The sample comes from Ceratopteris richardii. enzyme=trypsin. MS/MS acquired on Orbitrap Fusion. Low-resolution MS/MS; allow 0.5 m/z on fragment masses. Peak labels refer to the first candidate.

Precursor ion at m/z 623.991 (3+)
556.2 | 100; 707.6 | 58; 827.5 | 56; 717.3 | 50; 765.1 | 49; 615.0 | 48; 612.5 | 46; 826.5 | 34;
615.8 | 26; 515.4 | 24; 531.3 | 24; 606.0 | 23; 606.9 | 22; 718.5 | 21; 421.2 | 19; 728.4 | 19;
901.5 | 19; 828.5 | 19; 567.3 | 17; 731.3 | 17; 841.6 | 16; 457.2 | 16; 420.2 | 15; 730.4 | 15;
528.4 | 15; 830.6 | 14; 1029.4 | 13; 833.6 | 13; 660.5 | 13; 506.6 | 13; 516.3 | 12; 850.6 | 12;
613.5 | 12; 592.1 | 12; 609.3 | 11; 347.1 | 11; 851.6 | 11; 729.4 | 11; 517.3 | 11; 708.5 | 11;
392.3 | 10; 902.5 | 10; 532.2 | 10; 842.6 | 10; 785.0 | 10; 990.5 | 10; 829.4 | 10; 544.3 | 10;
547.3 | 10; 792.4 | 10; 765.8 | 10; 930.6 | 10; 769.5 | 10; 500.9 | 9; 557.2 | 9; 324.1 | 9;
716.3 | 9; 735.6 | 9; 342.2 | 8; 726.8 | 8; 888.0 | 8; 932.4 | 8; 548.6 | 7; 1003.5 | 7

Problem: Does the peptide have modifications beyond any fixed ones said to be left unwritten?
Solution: No, none to report.

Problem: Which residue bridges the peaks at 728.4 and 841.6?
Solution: The difference is 113.2, which corresponds to leucine or isoleucine (L/I), residue mass 113.1.

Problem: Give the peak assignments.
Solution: 528.4 [y4]; 728.4 [y6]; 841.6 [y7]; 544.3 [y9++]; 707.6 [y12++]; 765.1 [y13++]; 833.6 [y14++]; 556.2 [y14+++]; 342.2 [b3]; 457.2 [b4]; 392.3 [b7++]; 1029.4 [b9]; 515.4 [b9++]; 615.0 [b11++]; 324.1 [b3-H2O]; 729.4 [y6 iso1]; 842.6 [y7 iso1]

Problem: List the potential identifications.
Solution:
#1 GFHDPNDFVLSIQKPR	very high, 99%

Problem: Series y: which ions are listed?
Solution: y4, y6, y7, y9, y12, y13 and y14.